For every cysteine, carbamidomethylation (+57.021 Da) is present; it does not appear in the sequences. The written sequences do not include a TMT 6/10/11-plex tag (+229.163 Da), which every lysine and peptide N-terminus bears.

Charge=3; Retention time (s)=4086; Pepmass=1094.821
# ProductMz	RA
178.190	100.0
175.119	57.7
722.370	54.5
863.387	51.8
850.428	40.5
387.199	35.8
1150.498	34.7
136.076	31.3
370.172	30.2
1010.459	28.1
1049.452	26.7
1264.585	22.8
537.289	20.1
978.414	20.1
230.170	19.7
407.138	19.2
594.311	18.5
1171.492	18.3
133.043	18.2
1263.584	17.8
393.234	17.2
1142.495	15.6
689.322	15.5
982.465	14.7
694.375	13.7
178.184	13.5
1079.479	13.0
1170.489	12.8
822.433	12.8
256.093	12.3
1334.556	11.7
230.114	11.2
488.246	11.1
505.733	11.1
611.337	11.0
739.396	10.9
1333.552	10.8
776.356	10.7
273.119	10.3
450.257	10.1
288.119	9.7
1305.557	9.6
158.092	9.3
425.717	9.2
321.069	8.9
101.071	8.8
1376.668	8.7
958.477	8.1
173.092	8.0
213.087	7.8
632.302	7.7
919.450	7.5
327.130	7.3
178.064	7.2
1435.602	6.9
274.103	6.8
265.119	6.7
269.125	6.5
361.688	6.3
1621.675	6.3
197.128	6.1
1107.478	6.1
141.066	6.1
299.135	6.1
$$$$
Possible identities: {"YGSGQQCCYTADGTQLLTADSSGGSTPDR": "99%"}
Calculated mass: 3281.4404 Da
Matched intensity: 76%
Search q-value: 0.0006
Protein match: Sushi domain-containing protein 2 (SUSD2, Q9UGT4)
Residues: 360-388
Taxon: Homo sapiens
Fragment annotation: {"101.071": "immonium Q", "133.043": "immonium C(cam)", "136.076": "immonium Y", "158.092": "y1-NH3", "173.092": "int TA", "175.119": "y1", "213.087": "int PD", "230.114": "int TQ", "230.170": "tag ion", "256.093": "int DGT-H2O", "265.119": "int YT", "273.119": "y2-NH3", "274.103": "int DGT", "288.119": "int TAD", "321.069": "int CC", "370.172": "y3-NH3", "387.199": "y3", "393.234": "b1", "450.257": "b2", "488.246": "y4", "537.289": "b3", "594.311": "b4", "632.302": "y6", "689.322": "y7", "694.375": "a5", "722.370": "b5", "776.356": "y8", "822.433": "a6", "850.428": "b6", "863.387": "y9", "978.414": "y10", "982.465": "a7", "1010.459": "b7", "1049.452": "y11", "1142.495": "a8", "1150.498": "y12", "1170.489": "b8", "1171.492": "b8 M+1", "1263.584": "y13", "1264.585": "y13 M+1", "1305.557": "a9", "1333.552": "b9", "1334.556": "b9 M+1", "1376.668": "y14"}

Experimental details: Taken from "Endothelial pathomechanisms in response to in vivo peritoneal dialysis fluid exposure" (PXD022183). Species of origin: Homo sapiens. Proteolysis: trypsin. Instrument used: Q Exactive. Fragmentation used: HCD.